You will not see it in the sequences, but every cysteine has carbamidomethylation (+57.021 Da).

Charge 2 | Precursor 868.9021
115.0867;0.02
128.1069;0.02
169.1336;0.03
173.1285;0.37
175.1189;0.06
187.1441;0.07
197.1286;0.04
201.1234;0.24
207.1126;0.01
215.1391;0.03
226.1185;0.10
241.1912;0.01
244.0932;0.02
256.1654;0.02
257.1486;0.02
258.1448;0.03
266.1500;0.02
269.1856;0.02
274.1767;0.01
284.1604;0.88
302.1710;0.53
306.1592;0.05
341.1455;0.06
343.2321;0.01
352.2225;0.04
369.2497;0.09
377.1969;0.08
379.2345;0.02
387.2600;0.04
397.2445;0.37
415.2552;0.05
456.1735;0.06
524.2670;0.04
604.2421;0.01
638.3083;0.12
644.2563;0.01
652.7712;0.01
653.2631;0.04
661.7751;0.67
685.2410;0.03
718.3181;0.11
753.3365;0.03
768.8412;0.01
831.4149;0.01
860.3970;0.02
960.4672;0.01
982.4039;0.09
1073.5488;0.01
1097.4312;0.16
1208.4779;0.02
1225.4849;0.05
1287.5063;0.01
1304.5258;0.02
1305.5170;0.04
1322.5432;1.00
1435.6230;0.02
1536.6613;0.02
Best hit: SITLPQDDNDNFAMR (very strong)
Share of listed intensity explained: 93% | Backbone bonds with an ion: 12 of 14 | Protein: FAD-dependent oxidoreductase domain-containing protein 2 (FOXRED2, Q8IWF2) | Location: 315-329 | Organism: Homo sapiens | Precursor neutral mass: 1735.790 Da | Residues whose order the peaks leave open: S1-I2, D8-N9
Peak assignments:
- 1322.5432: y11
- 284.1604: b3-H2O
- 661.7751: y11++
- 302.1710: b3
- 173.1285: a2
- 397.2445: b4-H2O
- 201.1234: b2
- 1097.4312: y9
- 638.3083: y5
- 718.3181: y12++
- 226.1185: internal PQ
- 982.4039: y8
- 377.1969: y3
- 187.1441: internal IT-CO
- 175.1189: y1
- 341.1455: internal PQD
- 456.1735: internal PQDD
- 306.1592: y2
- 415.2552: b4
- 1225.4849: y10
- 197.1286: internal IT-H2O
- 387.2600: a4
- 653.2631: y11-NH3++
- 524.2670: y4
- 1305.5170: y11-NH3
- 753.3365: y6
- 215.1391: internal IT
- 685.2410: internal PQDDND
- 1435.6230: y12
- 1536.6613: y13
- 244.0932: internal QD
- 1304.5258: y11-H2O
- 768.8412: y13++
- 652.7712: y11-H2O++
- 604.2421: y10-H2O++
- 274.1767: a3

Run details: The origin of the sample is Homo sapiens. Which fragmentation method? HCD.